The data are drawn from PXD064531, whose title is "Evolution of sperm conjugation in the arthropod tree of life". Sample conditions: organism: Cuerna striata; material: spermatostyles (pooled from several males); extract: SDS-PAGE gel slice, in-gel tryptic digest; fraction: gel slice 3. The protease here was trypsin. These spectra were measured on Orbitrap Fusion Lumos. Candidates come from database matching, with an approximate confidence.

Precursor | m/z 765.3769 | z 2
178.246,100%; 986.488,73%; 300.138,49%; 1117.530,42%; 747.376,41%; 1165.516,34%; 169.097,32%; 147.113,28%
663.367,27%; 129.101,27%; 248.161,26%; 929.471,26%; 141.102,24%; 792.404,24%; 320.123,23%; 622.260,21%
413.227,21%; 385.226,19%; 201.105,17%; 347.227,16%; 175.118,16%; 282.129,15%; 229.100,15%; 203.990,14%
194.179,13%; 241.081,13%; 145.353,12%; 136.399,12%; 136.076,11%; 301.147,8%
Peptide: APMIMGHEASGTVTK [99%]
PTMs: none
Formula: C64H108N18O21S2
Calculated monoisotopic mass: 1528.7378 Da
Share of listed intensity explained: 64%
Bonds covered: 10 of 14
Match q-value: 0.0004
Observed mass: 1528.739 Da
Residues the ladder does not order: A1-P2, A9-T12
Assignments: 129.10 -> y1-H2O, 141.10 -> a2, 147.11 -> y1, 169.10 -> b2, 201.11 -> PM-CO internal, 229.10 -> PM internal, 248.16 -> y2, 282.13 -> b3-H2O, 300.14 -> b3, 347.23 -> y3, 385.23 -> a4, 413.23 -> b4, 663.37 -> y7, 792.40 -> y8, 929.47 -> y9, 986.49 -> y10, 1117.53 -> y11, 1165.52 -> b12-H2O